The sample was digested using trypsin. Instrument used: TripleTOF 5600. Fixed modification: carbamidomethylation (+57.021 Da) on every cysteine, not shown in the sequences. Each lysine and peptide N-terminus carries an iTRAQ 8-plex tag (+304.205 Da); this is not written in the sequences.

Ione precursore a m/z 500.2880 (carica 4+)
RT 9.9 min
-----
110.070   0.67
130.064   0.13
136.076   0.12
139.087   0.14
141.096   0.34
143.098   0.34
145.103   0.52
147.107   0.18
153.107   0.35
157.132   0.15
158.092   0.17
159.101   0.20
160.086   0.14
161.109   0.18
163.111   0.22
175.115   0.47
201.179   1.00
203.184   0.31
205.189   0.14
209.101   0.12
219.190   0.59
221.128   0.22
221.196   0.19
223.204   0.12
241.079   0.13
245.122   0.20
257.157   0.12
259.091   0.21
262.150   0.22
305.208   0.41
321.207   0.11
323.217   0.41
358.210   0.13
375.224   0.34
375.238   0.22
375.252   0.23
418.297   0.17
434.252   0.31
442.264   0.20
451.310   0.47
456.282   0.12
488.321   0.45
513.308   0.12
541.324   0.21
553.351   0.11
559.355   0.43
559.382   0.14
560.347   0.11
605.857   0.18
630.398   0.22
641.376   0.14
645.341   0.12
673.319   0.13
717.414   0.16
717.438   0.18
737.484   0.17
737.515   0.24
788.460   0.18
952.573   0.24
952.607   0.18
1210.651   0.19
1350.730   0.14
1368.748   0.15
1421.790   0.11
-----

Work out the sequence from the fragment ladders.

With a charge of 4+, the precursor at m/z 500.2880 amounts to 1997.123 Da as a neutral molecule.

y series read C-terminus first; origin at water plus a proton (19.018):
y2 262.150: +243.132 = a gap that fits R + S (order open)
y3 375.238: +113.088 = L/I
y4 488.321: +113.083 = L/I
y5 559.355: +71.034 = A
y6 630.398: +71.043 = A
y7 717.414: +87.016 = S
y8 788.460: +71.046 = A
From the last y ion up to MH+: 1209.67 = residues left unassigned

b series, read from the N-terminus, beginning at a proton (1.007):
b1 737.515: +736.508 = K(+304.21) with the terminal +304.21
b3 952.607: +215.092 = a gap that fits N + T, or Q + S (order open)
b? 1368.748: +416.141 = residues left unassigned

b 952.607 plus y 788.460 differs from the neutral mass plus two protons by 258.07 = a mass that would fit E + E

Result: K[215.092][258.07]ASAALL[243.132], incomplete where a mass is shown. Read L as L or I.

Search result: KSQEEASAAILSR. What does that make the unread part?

- SQ: calculated 215.091, observed 215.092
- EE: calculated 258.085, observed 258.07
- SR: calculated 243.133, observed 243.132
The whole peptide comes to 1997.137 Da, against 1997.123 measured.

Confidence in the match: confident, 99%
Peak identities:
- y4, 488.321
- y5, 559.355
- b1, 737.515
- y3, 375.238
- y6, 630.398
- y2, 262.150
- b4²⁺, 541.324
- y2-NH3, 245.122
- b5²⁺, 605.857
- y8, 788.460
- b3, 952.607
- y1-NH3, 158.092
- y7, 717.414
- b7, 1368.748
- b7-H2O, 1350.730
- b6²⁺, 641.376
- y3-NH3, 358.210
- b8-H2O, 1421.790